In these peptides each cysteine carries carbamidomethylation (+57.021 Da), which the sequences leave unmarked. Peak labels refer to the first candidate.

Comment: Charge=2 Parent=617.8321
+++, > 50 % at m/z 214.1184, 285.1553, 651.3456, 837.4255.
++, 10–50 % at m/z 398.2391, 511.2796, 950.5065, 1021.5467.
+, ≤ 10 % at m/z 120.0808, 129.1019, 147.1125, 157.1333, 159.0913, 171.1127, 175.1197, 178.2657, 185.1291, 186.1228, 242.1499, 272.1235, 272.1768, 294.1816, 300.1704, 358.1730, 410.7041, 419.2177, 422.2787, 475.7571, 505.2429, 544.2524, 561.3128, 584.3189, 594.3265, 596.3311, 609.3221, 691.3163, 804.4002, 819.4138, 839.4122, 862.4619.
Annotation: 147.1125 [y1]; 294.1816 [y2]; 422.2787 [y3]; 594.3265 [y5]; 651.3456 [y6]; 837.4255 [y7]; 419.2177 [y7^2]; 950.5065 [y8]; 475.7571 [y8^2]; 1021.5467 [y9]; 511.2796 [y9^2]; 214.1184 [b2]; 285.1553 [b3]; 398.2391 [b4]; 584.3189 [b5]; 129.1019 [y1-H2O]; 819.4138 [y7-H2O]; 410.7041 [y7-NH3^2]; 186.1228 [a2]; 609.3221 [parent-NH3^2]; 157.1333 [internal IA-CO]; 185.1291 [internal IA]; 272.1768 [internal LW-CO]; 300.1704 [internal LW]; 358.1730 [internal GGDK]; 120.0808 [imm F]; 159.0913 [imm W]
Sequence: [+43.0058]-GIALWGGDKFK [fairly high, 85%]
Modified residues: carbamylation on the N-terminus
Formula: C58H87N15O15
Theoretical neutral mass: 1233.6506 Da
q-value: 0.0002
Taxon: Mus musculus
Measured neutral mass: 1233.650 Da
Order not fixed by the main ion series: G1-I2, G7-D8

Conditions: This sample is of Mus musculus origin. Experimental condition: material: liver; time: adult; extract: 80S ribosome (monosome) proteins. Digestion enzyme: trypsin. The measurements used Orbitrap Fusion Lumos as the mass spectrometer and HCD for fragmentation.